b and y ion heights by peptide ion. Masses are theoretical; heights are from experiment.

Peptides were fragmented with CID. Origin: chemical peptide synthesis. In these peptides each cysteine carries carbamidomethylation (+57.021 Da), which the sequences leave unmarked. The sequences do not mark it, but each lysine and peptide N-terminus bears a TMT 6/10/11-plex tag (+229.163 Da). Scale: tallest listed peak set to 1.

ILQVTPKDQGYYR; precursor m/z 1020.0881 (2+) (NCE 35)
<peaks>
[343.25,0.15] [b1]
[456.34,0.16] [b2]
[501.25,0.01] [y3]
[558.27,0.05] [y4]
[584.40,0.46] [b3]
[619.92,0.19] [b7^2+]
[628.34,0.15] [y8^2+]
[677.43,0.08] [b8^2+]
[678.86,0.12] [y9^2+]
[683.47,0.24] [b4]
[686.33,1.00] [y5]
[728.39,0.09] [y10^2+]
[741.46,0.06] [b9^2+]
[784.51,0.35] [b5]
[792.42,0.05] [y11^2+]
[801.35,0.09] [y6]
[848.96,0.25] [y12^2+]
[851.50,0.04] [b11^2+]
[881.57,0.02] [b6]
[933.03,0.15] [b12^2+]
[1158.61,0.02] [y7]
[1238.82,0.11] [b7]
[1255.66,0.54] [y8]
[1353.85,0.92] [b8]
[1356.71,0.51] [y9]
[1455.78,0.18] [y10]
[1481.91,0.03] [b9]
[1583.84,0.09] [y11]
[1696.92,0.21] [y12]
[1701.99,0.03] [b11]
[1865.06,0.07] [b12]
</peaks>

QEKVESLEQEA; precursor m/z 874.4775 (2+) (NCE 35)
<peaks>
[358.23,0.02] [b1]
[487.27,0.05] [b2]
[536.82,0.21] [b5^2+]
[580.34,0.15] [b6^2+]
[636.88,0.19] [b7^2+]
[695.87,0.01] [y10^2+]
[701.40,0.67] [b8^2+]
[765.43,0.66] [b9^2+]
[805.36,0.01] [y7]
[829.95,1.00] [b10^2+]
[844.53,0.08] [b3]
[943.60,0.05] [b4]
[1072.64,0.10] [b5]
[1159.67,0.04] [b6]
[1261.68,0.06] [y9]
[1272.76,0.04] [b7]
[1390.73,0.03] [y10]
[1401.80,0.10] [b8]
[1529.86,0.02] [b9]
</peaks>

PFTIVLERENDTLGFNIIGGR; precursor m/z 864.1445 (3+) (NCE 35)
<peaks>
[402.25,0.04] [y4]
[473.78,0.07] [y9^2+]
[474.29,0.07] [b2]
[515.33,0.07] [y5]
[575.34,0.07] [b3]
[593.36,0.11] [b8^2+]
[629.37,0.07] [y6]
[657.88,0.07] [b9^2+]
[688.42,0.11] [b4]
[714.91,0.14] [b10^2+]
[772.42,1.00] [b11^2+]
[776.44,0.07] [y7]
[781.41,0.14] [y14^2+]
[787.49,0.18] [b5]
[822.94,0.07] [b12^2+]
[833.46,0.25] [y8]
[845.93,0.18] [y15^2+]
[879.49,0.07] [b13^2+]
[900.58,0.11] [b6]
[902.47,0.04] [y16^2+]
[908.00,0.11] [b14^2+]
[946.55,0.07] [y9]
[952.01,0.07] [y17^2+]
[981.53,0.07] [b15^2+]
[1008.55,0.07] [y18^2+]
[1029.62,0.21] [b7]
[1038.55,0.21] [b16^2+]
[1047.59,0.75] [y10]
[1059.07,0.07] [y19^2+]
[1095.09,0.11] [b17^2+]
[1132.61,0.11] [y20^2+]
[1151.64,0.07] [b18^2+]
[1162.62,0.04] [y11]
[1185.72,0.07] [b8]
[1208.66,0.21] [b20^2+]
</peaks>

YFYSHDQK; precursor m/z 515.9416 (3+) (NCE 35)
<peaks>
[252.67,0.08] [y2^2+]
[310.18,0.01] [y3^2+]
[376.28,0.32] [y1]
[378.71,0.50] [y4^2+]
[393.23,0.02] [b1]
[422.23,0.16] [y5^2+]
[464.23,0.44] [b5^2+]
[504.33,1.00] [y2]
[521.75,0.18] [b6^2+]
[540.30,0.25] [b2]
[577.30,0.07] [y7^2+]
[585.77,0.14] [b7^2+]
[619.36,0.86] [y3]
[703.37,0.33] [b3]
[756.42,0.12] [y4]
[790.40,0.30] [b4]
[843.45,0.05] [y5]
</peaks>

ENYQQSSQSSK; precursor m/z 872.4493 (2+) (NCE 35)
<peaks>
[359.21,0.27] [b1]
[376.28,0.28] [y1]
[463.31,0.06] [y2]
[473.26,0.21] [b2]
[550.34,0.29] [y3]
[636.32,0.07] [b3]
[693.35,0.13] [y10^2+]
[764.38,0.96] [b4]
[765.43,1.00] [y5]
[852.46,0.65] [y6]
[892.44,0.32] [b5]
[979.47,0.26] [b6]
[980.52,0.64] [y7]
[1108.58,0.55] [y8]
[1194.56,0.13] [b8]
[1271.64,0.19] [y9]
[1281.59,0.35] [b9]
[1368.62,0.27] [b10]
[1385.69,0.56] [y10]
</peaks>

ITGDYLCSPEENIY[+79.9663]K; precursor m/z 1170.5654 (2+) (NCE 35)
<peaks>
[343.25,0.03] [b1]
[376.28,0.34] [y1]
[444.30,0.06] [b2]
[501.32,0.06] [b3]
[601.29,0.04] [y7^2+]
[616.35,1.00] [b4]
[619.31,0.22] [y2]
[732.39,0.13] [y3]
[779.41,0.30] [b5]
[781.36,0.06] [y10^2+]
[846.43,0.30] [y4]
[862.89,0.05] [y11^2+]
[892.50,0.49] [b6]
[920.41,0.05] [y12^2+]
[948.92,0.06] [y13^2+]
[975.47,0.08] [y5]
[999.44,0.61] [y14^2+]
[1052.53,0.60] [b7]
[1104.52,0.28] [y6]
[1139.56,0.62] [b8]
[1201.57,0.42] [y7]
[1236.61,0.06] [b9]
[1288.60,0.30] [y8]
[1365.66,0.17] [b10]
[1448.63,0.05] [y9]
[1494.70,0.15] [b11]
[1561.72,0.11] [y10]
[1608.74,0.09] [b12]
[1721.83,0.10] [b13]
[1724.78,0.38] [y11]
[1839.81,0.02] [y12]
[1896.83,0.03] [y13]
[1964.85,0.04] [b14]
[1997.88,0.08] [y14]
</peaks>

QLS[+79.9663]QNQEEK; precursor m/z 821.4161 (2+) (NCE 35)
<peaks>
[358.23,0.70] [b1]
[376.28,0.85] [y1]
[471.31,0.68] [b2]
[502.76,0.02] [y6^2+]
[505.32,0.69] [y2]
[586.26,0.12] [y7^2+]
[634.36,0.51] [y3]
[638.31,0.07] [b3]
[642.81,0.06] [y8^2+]
[762.42,0.44] [y4]
[766.37,0.20] [b4]
[876.46,0.50] [y5]
[880.41,0.10] [b5]
[1004.52,1.00] [y6]
[1008.47,0.22] [b6]
[1137.51,0.38] [b7]
[1171.52,0.33] [y7]
[1266.56,0.48] [b8]
[1284.60,0.21] [y8]
</peaks>

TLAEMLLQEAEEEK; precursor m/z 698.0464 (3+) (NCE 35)
<peaks>
[331.22,0.03] [b1]
[376.28,1.00] [y1]
[444.30,0.17] [b2]
[482.25,0.03] [y6^2+]
[505.32,0.94] [y2]
[515.34,0.04] [b3]
[546.27,0.07] [y7^2+]
[602.82,0.04] [y8^2+]
[634.36,0.57] [y3]
[644.38,0.09] [b4]
[659.36,0.04] [y9^2+]
[763.40,0.43] [y4]
[775.42,0.19] [b5]
[834.44,0.31] [y5]
[888.51,0.44] [b6]
[963.48,0.11] [y6]
[1001.59,0.54] [b7]
[1091.54,0.06] [y7]
[1129.65,0.23] [b8]
[1258.69,0.14] [b9]
[1329.73,0.11] [b10]
[1458.77,0.04] [b11]
</peaks>

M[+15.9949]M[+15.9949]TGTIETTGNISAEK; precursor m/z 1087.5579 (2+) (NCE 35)
<peaks>
[376.28,0.59] [y1]
[377.21,0.16] [b1]
[505.32,0.31] [y2]
[524.24,0.06] [b2]
[576.36,0.28] [y3]
[625.29,0.06] [b3]
[663.39,0.81] [y4]
[682.31,0.03] [b4]
[776.47,0.22] [y5]
[783.36,0.16] [b5]
[890.51,0.25] [y6]
[896.44,0.25] [b6]
[899.46,0.06] [y15^2+]
[947.54,0.59] [y7]
[1025.48,0.62] [b7]
[1048.58,0.75] [y8]
[1126.53,0.12] [b8]
[1149.63,1.00] [y9]
[1227.58,0.09] [b9]
[1278.67,0.81] [y10]
[1391.76,0.34] [y11]
[1398.64,0.09] [b11]
[1492.81,0.16] [y12]
[1511.73,0.22] [b12]
[1549.83,0.34] [y13]
[1598.76,0.09] [b13]
[1650.87,0.19] [y14]
[1669.80,0.06] [b14]
[1797.91,0.12] [y15]
[1798.84,0.31] [b15]
</peaks>

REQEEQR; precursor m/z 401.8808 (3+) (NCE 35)
<peaks>
[303.18,0.80] [y2]
[386.71,0.40] [b4^2+]
[432.22,0.20] [y3]
[451.23,1.00] [b5^2+]
[515.31,0.60] [b2]
</peaks>